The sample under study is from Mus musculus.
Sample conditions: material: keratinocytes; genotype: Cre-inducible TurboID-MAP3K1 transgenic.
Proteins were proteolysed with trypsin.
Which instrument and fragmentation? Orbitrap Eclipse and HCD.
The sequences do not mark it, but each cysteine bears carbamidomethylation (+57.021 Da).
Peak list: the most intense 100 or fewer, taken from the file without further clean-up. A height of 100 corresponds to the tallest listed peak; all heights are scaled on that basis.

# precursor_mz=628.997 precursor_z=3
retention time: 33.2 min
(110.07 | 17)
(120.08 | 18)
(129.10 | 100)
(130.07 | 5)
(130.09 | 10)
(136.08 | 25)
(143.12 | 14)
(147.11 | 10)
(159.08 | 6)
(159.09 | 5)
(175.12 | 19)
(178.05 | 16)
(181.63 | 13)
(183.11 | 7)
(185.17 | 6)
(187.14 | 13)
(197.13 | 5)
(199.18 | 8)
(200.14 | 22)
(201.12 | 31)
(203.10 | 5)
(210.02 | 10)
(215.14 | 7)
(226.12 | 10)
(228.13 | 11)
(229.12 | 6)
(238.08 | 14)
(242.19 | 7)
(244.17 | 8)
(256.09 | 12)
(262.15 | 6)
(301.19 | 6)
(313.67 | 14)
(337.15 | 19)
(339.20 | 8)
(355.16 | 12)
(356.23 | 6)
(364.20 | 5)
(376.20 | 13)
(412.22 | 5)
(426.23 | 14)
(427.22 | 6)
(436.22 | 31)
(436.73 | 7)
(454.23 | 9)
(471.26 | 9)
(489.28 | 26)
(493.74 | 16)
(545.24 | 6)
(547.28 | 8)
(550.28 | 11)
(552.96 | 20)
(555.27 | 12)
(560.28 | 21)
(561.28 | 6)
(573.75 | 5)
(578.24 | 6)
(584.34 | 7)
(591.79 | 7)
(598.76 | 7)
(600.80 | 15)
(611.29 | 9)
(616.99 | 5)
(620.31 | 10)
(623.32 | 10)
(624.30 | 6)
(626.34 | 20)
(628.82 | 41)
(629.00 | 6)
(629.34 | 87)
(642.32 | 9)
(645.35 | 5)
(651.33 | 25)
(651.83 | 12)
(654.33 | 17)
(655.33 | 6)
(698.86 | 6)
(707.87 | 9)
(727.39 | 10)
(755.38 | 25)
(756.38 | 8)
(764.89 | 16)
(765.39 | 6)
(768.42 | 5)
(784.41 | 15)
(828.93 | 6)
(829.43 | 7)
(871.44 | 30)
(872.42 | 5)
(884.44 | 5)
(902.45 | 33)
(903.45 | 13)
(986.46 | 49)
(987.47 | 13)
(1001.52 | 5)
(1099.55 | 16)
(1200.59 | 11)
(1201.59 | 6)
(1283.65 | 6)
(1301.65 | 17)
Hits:
* DLKNITTIDSGTHLNSR - secure, 99%
Modified residues: none | Molecular formula: C78H133N25O29 | Calculated monoisotopic mass: 1883.9701 Da | Bond coverage: 15 of 16 | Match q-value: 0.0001 | Source protein: Periplakin (Ppl, Q9R269) | Precursor neutral mass: 1883.969 Da
Annotated peaks: imm(H) (110.07), internal GT (159.08), y1 (175.12), internal IT-28 (187.14), internal IT-18 (197.13), internal NI-28 (200.14), a2 (201.12), internal TT (203.10), internal IT (215.14), internal NI (228.13), b2 (229.12), internal LK (242.19), y2 (262.15), y5^2 (313.67), b3-18 (339.20), internal LKN (356.23), y6^2 (364.20), y3 (376.20), y8-18^2 (427.22), y8^2 (436.22), y8^2 isotope (436.73), b4-17 (454.23), b4 (471.26), y4 (489.28), y9^2 (493.74), y10^2 (550.28), y15^3 (552.96), b5 (584.34), y11-18^2 (591.79), y11^2 (600.80), prec-17^3 (623.32), y5 (626.34), prec^3 (629.00), y12-18^2 (642.32), y12^2 (651.33), y12^2 isotope (651.83), b13^2 (698.86), y13^2 (707.87), y6 (727.39), y14^2 (764.89), y14^2 isotope (765.39), b7-18 (768.42), y7 (784.41), y15^2 (828.93), y15^2 isotope (829.43), y8 (871.44), y9 (986.46), y9 isotope (987.47), y10 (1099.55), y11 (1200.59), y11 isotope (1201.59), y12 (1301.65)